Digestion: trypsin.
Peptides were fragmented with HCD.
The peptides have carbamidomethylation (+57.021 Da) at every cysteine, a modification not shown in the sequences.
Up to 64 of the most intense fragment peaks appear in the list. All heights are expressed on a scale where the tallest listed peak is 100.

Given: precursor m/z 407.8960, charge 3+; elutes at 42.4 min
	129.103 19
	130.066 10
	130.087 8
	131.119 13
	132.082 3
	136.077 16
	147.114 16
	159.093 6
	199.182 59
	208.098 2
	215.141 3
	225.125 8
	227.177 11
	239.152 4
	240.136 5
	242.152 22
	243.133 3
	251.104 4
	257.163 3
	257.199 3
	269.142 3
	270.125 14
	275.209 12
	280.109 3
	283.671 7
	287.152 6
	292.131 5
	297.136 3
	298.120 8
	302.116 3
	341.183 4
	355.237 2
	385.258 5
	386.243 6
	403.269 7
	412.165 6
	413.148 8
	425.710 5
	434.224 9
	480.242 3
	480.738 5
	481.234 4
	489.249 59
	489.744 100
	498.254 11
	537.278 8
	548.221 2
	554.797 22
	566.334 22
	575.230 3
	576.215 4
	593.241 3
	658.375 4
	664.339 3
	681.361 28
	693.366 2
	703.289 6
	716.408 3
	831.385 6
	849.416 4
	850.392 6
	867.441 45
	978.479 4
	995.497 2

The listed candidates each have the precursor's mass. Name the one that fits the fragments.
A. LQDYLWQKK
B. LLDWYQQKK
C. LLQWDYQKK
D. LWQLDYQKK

C. Ion types: b and y; matched: 5 for A, 7 for B, 14 for C and 8 for D.

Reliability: 99%
Identified fragments: 147.114 y1 | 275.209 y2 | 403.269 y3 | 566.334 y4 | 283.671 y4++ | 681.361 y5 | 341.183 y5++ | 867.441 y6 | 434.224 y6++ | 995.497 y7 | 498.254 y7++ | 554.797 y8++ | 227.177 b2 | 355.237 b3 | 129.103 y1-H2O | 130.087 y1-NH3 | 257.199 y2-H2O | 385.258 y3-H2O | 386.243 y3-NH3 | 664.339 y5-NH3 | 425.710 y6-NH3++ | 978.479 y7-NH3 | 489.249 y7-H2O++ | 489.744 y7-NH3++ | 199.182 a2 | 242.152 internal LQ | 257.163 internal QK | 292.131 internal YQ | 302.116 internal WD | 593.241 internal QWDY | 136.077 imm Y | 159.093 imm W